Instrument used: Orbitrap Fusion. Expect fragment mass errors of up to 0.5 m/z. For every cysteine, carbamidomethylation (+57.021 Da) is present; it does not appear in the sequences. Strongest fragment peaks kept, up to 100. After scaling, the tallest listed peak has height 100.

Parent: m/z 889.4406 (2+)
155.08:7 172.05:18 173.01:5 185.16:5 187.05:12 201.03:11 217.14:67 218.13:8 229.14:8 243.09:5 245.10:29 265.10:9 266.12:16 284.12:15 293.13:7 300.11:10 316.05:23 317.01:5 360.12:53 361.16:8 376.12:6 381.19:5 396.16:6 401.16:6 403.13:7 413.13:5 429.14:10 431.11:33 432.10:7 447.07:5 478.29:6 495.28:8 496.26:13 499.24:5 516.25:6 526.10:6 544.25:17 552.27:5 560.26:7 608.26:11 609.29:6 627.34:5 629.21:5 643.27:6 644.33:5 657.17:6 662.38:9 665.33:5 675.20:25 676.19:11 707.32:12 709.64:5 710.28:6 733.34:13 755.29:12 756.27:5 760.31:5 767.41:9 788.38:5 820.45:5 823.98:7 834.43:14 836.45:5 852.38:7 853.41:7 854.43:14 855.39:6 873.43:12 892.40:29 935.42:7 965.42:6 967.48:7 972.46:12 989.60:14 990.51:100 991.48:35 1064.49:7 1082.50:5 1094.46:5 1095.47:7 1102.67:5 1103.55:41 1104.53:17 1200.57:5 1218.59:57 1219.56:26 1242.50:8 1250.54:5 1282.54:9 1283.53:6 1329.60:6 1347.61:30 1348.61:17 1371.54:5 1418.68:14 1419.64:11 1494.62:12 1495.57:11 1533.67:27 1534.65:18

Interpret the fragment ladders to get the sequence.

Precursor record: m/z 889.4406 | charge 2+ | neutral mass 1776.867 Da.

y series read C-terminus first; origin at water plus a proton (19.018):
y? 155.08: +136.06 = residues not identified by this step
y? 284.12: +129.04 = E
y? 496.26: +212.14 = maybe D + P, or L/I + V; order not shown
y? 662.38: +166.12 = residues not identified by this step
y? 733.34: +70.96 = A
y? 834.43: +101.09 = T
y? 990.51: +156.08 = maybe R, or G + V; order not shown
y? 1103.55: +113.04 = L/I
y? 1218.59: +115.04 = D
y? 1347.61: +129.02 = E
y? 1418.68: +71.07 = A
y? 1533.67: +114.99 = D
From the last y ion to the intact peptide (MH+): 244.20 = maybe D + E, or F + P, or L/I + M, or M(+15.99) + P; order not shown

In the b series, reading runs from the N-terminus and begins at a proton (1.007):
b2 245.10: +244.09 = maybe D + E, or F + P, or L/I + M, or M(+15.99) + P; order not shown
b3 360.12: +115.02 = D
b4 431.11: +70.99 = A
b5 560.26: +129.15 = E
b6 675.20: +114.94 = D
b7 788.38: +113.18 = L/I
b? 1282.54: +494.16 = residues not identified by this step
b? 1494.62: +212.08 = maybe D + P, or L/I + V; order not shown
From the final b ion to the full peptide (MH+, water subtracted): 265.24 = maybe H + K/Q; order not shown

Putting the steps together: {244.09}DAEDL{156.08}TA{166.12}{212.08}E{136.06}. This is not a full sequence. L stands for leucine or isoleucine, which have the same mass.

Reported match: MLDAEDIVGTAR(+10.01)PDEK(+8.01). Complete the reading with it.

- ML: calculated 244.125, observed 244.09
- VG: calculated 156.090, observed 156.08
- R(+10.01): calculated 166.109, observed 166.12
- PD: calculated 212.080, observed 212.08
- K(+8.01): calculated 136.109, observed 136.06
Peptide mass: 1776.868 Da (calculated).

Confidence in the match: secure, 99%
Labelled peaks: 155.08 is y1, 284.12 is y2, 496.26 is y4, 662.38 is y5, 733.34 is y6, 834.43 is y7, 990.51 is y9, 1103.55 is y10, 552.27 is y10++, 1218.59 is y11, 1347.61 is y12, 1418.68 is y13, 1533.67 is y14, 767.41 is y14++, 823.98 is y15++, 245.10 is b2, 360.12 is b3, 431.11 is b4, 560.26 is b5, 675.20 is b6, 788.38 is b7, 1282.54 is b12, 1494.62 is b14, 266.12 is y2-H2O, 381.19 is y3-H2O, 478.29 is y4-H2O, 873.43 is y8-H2O, 972.46 is y9-H2O, 1200.57 is y11-H2O, 1329.60 is y12-H2O, 413.13 is b4-H2O, 657.17 is b6-H2O, 217.14 is a2, 403.13 is a4, 760.31 is a7, 361.16 is b3 13C, 432.10 is b4 13C, 676.19 is b6 13C, 991.48 is y9 13C, 1104.53 is y10 13C, 1219.56 is y11 13C, 1283.53 is b12 13C, 1348.61 is y12 13C, 1419.64 is y13 13C, 1495.57 is b14 13C, 1534.65 is y14 13C